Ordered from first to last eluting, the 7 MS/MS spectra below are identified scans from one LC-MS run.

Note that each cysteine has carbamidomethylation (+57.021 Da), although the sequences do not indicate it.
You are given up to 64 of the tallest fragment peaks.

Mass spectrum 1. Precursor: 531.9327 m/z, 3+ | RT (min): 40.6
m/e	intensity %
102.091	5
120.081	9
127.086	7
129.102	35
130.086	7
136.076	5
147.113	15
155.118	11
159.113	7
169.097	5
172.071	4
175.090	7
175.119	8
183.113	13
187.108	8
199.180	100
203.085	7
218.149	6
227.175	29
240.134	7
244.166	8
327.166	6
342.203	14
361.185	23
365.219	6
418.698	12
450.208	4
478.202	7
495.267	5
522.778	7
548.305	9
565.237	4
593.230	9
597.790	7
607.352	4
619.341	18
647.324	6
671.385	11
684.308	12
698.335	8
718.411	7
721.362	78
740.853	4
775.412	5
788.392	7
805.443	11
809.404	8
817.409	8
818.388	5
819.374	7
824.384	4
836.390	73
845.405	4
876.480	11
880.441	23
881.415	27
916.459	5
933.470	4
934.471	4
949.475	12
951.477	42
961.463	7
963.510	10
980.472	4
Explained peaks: y1-H2O (129.10), y1-NH3 (130.09), y1 (147.11), a2 (199.18), b2 (227.18), y13++ (684.31), y14++ (740.85), y8-CH4SO (817.41), y7 (824.38), y9 (980.47)
Peptide matches: {"LLNGDTVGSAEDM(ox)KK": "90%"}
PTMs: oxidation on M13 | Theoretical neutral mass: 1592.7716 Da | Intensity explained: 26% | Bonds covered: 5 of 14
Probably co-isolated: VSASVAGSGSIK/2 at m/z 531.79, with b2 (187.11), y6 (548.31), y7 (619.34), y8 (718.41), y9 (805.44), y10 (876.48), y11 (963.51)

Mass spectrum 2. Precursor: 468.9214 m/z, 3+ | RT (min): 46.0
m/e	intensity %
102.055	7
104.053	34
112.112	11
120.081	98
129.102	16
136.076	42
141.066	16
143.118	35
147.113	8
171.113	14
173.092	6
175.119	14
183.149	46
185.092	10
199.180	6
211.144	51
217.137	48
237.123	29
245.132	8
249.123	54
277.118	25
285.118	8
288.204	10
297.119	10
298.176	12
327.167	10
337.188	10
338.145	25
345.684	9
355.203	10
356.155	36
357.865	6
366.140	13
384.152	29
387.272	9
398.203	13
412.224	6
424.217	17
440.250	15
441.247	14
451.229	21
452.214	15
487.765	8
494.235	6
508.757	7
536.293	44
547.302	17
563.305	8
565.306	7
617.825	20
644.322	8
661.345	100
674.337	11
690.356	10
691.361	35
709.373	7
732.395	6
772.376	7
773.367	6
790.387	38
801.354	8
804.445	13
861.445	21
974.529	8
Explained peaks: E immonium (102.06), y1-H2O (129.10), Y immonium (136.08), a2 (143.12), y1 (147.11), b2 (171.11), y9+++ (357.87), y8++ (487.77), y9++ (536.29), y10++ (617.83), y6 (732.40), y7 (861.45), y8 (974.53)
Peptide matches: {"AVYPIESVRENK": "99%"}
PTMs: none | Theoretical neutral mass: 1403.7409 Da | Intensity explained: 18% | Bonds covered: 6 of 11 | Protein match: Glycine dehydrogenase (decarboxylating) (gcvP, A0A6N2SGA2)
Probably co-isolated: FENCVIR/2 at m/z 469.23, with y1 (175.12), b2 (277.12), y2 (288.20), y3 (387.27), y4 (547.30), y5 (661.35), y6 (790.39)

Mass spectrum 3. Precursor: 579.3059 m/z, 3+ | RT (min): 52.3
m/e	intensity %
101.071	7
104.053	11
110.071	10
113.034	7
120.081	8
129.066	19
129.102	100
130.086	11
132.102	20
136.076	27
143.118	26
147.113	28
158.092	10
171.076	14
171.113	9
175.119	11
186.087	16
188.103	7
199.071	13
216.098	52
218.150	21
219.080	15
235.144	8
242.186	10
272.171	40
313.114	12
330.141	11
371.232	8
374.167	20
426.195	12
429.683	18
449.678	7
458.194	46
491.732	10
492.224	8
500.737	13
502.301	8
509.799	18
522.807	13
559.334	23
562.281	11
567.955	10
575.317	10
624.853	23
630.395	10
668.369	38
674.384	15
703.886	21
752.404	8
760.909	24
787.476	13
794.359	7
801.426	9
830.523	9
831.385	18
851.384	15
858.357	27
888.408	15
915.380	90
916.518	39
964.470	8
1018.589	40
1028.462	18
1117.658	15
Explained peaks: M immonium (104.05), y1-H2O (129.10), y1-NH3 (130.09), y1 (147.11), a2 (188.10), b2-NH3 (199.07), b2 (216.10), y2 (218.15), b3-NH3 (313.11), b3 (330.14), y4-NH3 (371.23), y5 (502.30), y10++ (509.80), y11++ (559.33), y12++ (624.85), y6 (630.40), y13++ (668.37), y14++ (703.89), y15++ (760.91), y10 (1018.59), y11 (1117.66)
Peptide matches: {"TNNASMVTSSLKNAVAK": "99%"}
PTMs: none | Theoretical neutral mass: 1734.8934 Da | Intensity explained: 40% | Bonds covered: 10 of 16

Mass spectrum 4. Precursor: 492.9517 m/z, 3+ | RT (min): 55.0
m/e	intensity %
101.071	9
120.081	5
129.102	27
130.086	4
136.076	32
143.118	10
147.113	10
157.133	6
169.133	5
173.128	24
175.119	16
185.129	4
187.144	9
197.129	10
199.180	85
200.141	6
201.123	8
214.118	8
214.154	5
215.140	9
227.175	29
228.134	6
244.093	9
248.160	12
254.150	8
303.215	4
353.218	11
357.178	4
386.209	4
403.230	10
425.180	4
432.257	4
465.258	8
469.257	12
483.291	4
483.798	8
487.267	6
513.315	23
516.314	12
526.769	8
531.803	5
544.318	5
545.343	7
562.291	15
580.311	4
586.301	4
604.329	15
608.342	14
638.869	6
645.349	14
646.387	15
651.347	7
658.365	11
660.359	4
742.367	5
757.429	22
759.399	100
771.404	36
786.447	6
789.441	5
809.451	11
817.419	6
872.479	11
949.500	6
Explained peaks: Y immonium (136.08), a2 (173.13), y1 (175.12), b2 (201.12), y9++ (531.80), y11++ (638.87), y7 (786.45), y8 (949.50)
Peptide matches: {"TVTLLYASKEPVR": "90%"}
PTMs: none | Theoretical neutral mass: 1475.8348 Da | Intensity explained: 13% | Bonds covered: 5 of 12
Probably co-isolated: LINEIVER/2 at m/z 493.29, with b2 (227.18), y3 (403.23), y4 (516.31), y6 (759.40), y7 (872.48)

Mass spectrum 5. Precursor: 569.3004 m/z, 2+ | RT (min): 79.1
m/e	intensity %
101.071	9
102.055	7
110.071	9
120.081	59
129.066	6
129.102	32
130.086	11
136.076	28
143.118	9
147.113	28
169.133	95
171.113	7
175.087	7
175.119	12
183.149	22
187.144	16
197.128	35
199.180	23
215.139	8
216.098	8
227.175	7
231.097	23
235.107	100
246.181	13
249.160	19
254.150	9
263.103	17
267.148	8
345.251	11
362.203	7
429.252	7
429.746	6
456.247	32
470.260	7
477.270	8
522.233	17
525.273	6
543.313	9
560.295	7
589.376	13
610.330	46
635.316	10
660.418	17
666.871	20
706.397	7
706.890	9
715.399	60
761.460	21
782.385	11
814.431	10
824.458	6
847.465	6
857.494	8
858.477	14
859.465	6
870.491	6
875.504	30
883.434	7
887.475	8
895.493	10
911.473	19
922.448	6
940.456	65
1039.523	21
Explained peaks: F immonium (120.08), y1-H2O (129.10), y1-NH3 (130.09), y1 (147.11), a2 (235.11), y2 (246.18), b2 (263.10), y3 (345.25), y8-H2O++ (429.25), y8-NH3++ (429.75), precursor-H2O++ (560.30), y5 (589.38), y6 (660.42), y7 (761.46), y8-H2O (857.49), y8-NH3 (858.48), y8 (875.50)
Peptide matches: {"DFNTAMIVVK": "99%"}
PTMs: none | Theoretical neutral mass: 1136.5900 Da | Intensity explained: 33% | Bonds covered: 7 of 9

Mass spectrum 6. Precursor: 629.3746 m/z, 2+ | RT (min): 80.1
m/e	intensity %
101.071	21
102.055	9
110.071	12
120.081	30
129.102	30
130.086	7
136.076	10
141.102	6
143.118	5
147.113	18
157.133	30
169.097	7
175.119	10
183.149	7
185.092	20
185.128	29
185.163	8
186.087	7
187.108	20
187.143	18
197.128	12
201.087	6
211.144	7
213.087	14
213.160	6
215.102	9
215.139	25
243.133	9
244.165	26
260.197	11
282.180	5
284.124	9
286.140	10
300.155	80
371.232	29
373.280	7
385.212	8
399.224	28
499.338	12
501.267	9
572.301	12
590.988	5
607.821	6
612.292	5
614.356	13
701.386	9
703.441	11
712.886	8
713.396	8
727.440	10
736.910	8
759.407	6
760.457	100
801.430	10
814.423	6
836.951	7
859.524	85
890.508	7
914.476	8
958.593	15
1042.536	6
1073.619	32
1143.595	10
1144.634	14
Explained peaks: y1-H2O (129.10), y1-NH3 (130.09), y1 (147.11), a2 (157.13), b2 (185.13), internal-DV-CO (187.11), internal-DV (215.10), y2 (260.20), internal-ADV (286.14), b3 (300.16), y3 (373.28), b4 (399.22), y7 (703.44), y8 (760.46), b9 (814.42), y9 (859.52), y10 (958.59), y11 (1073.62)
Peptide matches: {"LADVVGSTAALLK": "99%"}
PTMs: none | Theoretical neutral mass: 1256.7340 Da | Intensity explained: 51% | Bonds covered: 9 of 12

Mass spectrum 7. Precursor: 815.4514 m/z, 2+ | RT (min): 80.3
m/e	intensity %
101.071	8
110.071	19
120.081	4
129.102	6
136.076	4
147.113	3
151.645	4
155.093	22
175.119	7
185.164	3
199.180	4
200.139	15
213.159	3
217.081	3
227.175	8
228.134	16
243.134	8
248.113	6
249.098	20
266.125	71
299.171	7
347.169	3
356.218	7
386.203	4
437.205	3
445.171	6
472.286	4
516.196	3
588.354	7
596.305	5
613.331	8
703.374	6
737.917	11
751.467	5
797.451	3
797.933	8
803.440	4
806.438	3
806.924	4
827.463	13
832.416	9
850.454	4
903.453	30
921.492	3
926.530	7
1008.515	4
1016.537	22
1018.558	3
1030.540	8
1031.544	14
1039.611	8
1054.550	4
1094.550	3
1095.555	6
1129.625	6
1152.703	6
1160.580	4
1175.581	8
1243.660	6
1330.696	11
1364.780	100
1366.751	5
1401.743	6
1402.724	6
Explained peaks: Q immonium (101.07), H immonium (110.07), y1 (175.12), internal-IV-CO (185.16), internal-II-CO (199.18), internal-IV (213.16), internal-II (227.18), internal-EI (243.13), b2-H2O (248.11), b2-NH3 (249.10), b2 (266.13), y13-H2O++ (737.92), b7 (803.44), y7 (827.46), y8 (926.53), y9 (1039.61), y10 (1152.70), y12 (1364.78)
Peptide matches: {"HQPDIIVPEIEAIR": "90%"}
PTMs: none | Theoretical neutral mass: 1628.8886 Da | Intensity explained: 49% | Bonds covered: 6 of 13
Probably co-isolated: NLASNLIAEDGSVGIR/2 at m/z 814.94, with b2 (228.13), b3 (299.17), b4 (386.20), b6 (613.33), y7 (703.37), b8 (797.45), y8 (832.42), y9 (903.45), y10 (1016.54), y11 (1129.63), y12 (1243.66), y13 (1330.70), y14 (1401.74)

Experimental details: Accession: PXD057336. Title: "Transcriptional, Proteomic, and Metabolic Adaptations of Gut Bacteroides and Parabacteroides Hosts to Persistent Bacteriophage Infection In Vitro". The protease here was trypsin. Which instrument and fragmentation? Orbitrap Exploris 480 and HCD.